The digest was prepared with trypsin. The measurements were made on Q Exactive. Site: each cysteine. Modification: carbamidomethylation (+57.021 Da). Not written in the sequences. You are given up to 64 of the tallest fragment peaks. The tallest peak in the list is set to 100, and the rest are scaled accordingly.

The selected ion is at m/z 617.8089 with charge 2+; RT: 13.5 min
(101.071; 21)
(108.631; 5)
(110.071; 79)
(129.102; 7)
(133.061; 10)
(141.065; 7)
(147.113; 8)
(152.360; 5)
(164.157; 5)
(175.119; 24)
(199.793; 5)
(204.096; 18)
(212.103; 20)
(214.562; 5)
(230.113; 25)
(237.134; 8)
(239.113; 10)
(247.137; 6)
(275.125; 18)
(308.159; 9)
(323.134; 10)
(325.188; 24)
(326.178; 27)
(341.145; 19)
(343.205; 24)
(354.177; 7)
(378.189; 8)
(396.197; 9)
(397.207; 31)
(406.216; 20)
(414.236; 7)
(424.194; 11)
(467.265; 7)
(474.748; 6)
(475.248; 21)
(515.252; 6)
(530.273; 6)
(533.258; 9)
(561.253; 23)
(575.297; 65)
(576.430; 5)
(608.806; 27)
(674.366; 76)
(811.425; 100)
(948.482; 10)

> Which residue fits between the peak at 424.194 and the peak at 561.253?
Difference 137.059, in line with histidine (H) (residue mass 137.059).

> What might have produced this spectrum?
GTQHHVTMPAR
Conf.: 99%
Runners-up: nothing close

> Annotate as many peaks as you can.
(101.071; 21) Q immonium
(108.631; 5) n/a
(110.071; 79) H immonium
(129.102; 7) n/a
(133.061; 10) n/a
(141.065; 7) b2-H2O
(147.113; 8) n/a
(152.360; 5) n/a
(164.157; 5) n/a
(175.119; 24) y1
(199.793; 5) n/a
(204.096; 18) n/a
(212.103; 20) int(TQ-H2O)
(214.562; 5) n/a
(230.113; 25) int(TQ)
(237.134; 8) int(HV)
(239.113; 10) n/a
(247.137; 6) n/a
(275.125; 18) int(HH)
(308.159; 9) n/a
(323.134; 10) n/a
(325.188; 24) n/a
(326.178; 27) n/a
(341.145; 19) n/a
(343.205; 24) y3
(354.177; 7) n/a
(378.189; 8) n/a
(396.197; 9) a4
(397.207; 31) y7-H2O++
(406.216; 20) y7++
(414.236; 7) n/a
(424.194; 11) b4
(467.265; 7) n/a
(474.748; 6) y8++
(475.248; 21) n/a
(515.252; 6) n/a
(530.273; 6) n/a
(533.258; 9) a5
(561.253; 23) b5
(575.297; 65) y5
(576.430; 5) n/a
(608.806; 27) p-H2O++
(674.366; 76) y6
(811.425; 100) y7
(948.482; 10) y8